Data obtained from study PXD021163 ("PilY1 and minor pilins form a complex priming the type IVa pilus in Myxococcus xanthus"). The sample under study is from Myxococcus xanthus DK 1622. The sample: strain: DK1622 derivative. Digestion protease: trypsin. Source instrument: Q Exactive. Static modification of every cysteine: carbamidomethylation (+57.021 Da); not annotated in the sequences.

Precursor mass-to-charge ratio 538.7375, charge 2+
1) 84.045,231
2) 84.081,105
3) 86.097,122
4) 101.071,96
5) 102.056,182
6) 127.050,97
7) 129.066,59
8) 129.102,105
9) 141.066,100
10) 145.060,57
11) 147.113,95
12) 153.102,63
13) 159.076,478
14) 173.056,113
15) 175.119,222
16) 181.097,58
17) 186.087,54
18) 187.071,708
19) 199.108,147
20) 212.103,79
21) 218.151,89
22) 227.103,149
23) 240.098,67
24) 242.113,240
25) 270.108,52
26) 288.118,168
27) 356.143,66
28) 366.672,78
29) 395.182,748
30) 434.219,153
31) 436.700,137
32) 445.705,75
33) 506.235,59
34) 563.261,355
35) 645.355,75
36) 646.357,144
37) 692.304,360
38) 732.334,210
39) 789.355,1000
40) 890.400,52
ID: DATPEEMQR
Probability correct: 99%
Chemical formula: C42H69N13O18S; Calculated monoisotopic mass: 1075.4604 Da; Error: +0.0 ppm; Explained intensity: 73%; Cleavages seen: 6 of 8; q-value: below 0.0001; Source protein: Uncharacterized protein (MXAN_6698, Q1CXQ8); Position in protein: 390-398; Protein's organism: Myxococcus xanthus; Stretches of unproven order: D1-A2, M7-Q8
Ions assigned: [(175.119, "y1"), (434.219, "y3"), (563.261, "y4"), (692.304, "y5"), (789.355, "y6"), (395.182, "y6^2"), (890.400, "y7"), (445.705, "y7^2"), (187.071, "b2"), (288.118, "b3"), (436.700, "y7-H2O^2"), (270.108, "b3-H2O"), (159.076, "a2"), (181.097, "int TP-H2O"), (199.108, "int TP"), (227.103, "int PE"), (356.143, "int PEE"), (84.045, "imm E-H2O"), (101.071, "imm Q"), (102.056, "imm E")]